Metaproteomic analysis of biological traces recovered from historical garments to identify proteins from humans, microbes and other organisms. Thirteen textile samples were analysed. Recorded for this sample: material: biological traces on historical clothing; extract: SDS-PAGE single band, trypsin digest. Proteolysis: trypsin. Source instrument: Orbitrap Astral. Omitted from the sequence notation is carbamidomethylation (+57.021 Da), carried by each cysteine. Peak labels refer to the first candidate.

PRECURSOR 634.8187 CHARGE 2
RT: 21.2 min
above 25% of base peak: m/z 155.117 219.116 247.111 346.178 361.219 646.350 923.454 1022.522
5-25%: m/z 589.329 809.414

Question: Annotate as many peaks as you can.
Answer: y3 = 361.219, y5 = 589.329, y6 = 646.350, y7 = 809.414, y8 = 923.454, y9 = 1022.522, b2 = 247.111, b3 = 346.178, a2 = 219.116

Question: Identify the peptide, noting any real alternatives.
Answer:
- M[Oxidation]VVNYGLDSVR: firm, 99%